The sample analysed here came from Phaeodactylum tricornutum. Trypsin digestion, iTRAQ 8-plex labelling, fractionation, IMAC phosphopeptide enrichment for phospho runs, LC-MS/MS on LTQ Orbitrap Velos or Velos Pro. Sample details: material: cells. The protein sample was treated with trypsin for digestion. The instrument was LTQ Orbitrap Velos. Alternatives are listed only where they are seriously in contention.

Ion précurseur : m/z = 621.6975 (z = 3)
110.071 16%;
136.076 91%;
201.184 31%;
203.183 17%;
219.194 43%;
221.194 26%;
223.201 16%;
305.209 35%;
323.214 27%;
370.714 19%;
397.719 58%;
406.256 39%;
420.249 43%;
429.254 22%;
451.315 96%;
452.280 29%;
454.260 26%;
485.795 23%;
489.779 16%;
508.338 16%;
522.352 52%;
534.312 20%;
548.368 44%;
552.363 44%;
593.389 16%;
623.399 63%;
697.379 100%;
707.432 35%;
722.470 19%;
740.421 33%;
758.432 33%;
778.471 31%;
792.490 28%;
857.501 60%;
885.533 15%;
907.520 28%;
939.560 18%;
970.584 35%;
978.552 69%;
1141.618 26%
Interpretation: (+304.21)-ATGYPLAYVATK(+304.21) (high)
Modified residues: an iTRAQ 8-plex tag on the N-terminus and an iTRAQ 8-plex tag on K12; Mass error: -3.0 ppm; Bonds covered: 8 of 11; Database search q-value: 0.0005; Species: Phaeodactylum tricornutum
What each peak is: 697.379 b4 | 451.315 y1 | 136.076 imm(Y) | 978.552 b7 | 623.399 y3 | 552.363 y2 | 305.209 tag ion | 907.520 b6 | 1141.618 b8 | 534.312 b3 | 722.470 y4 | 885.533 y5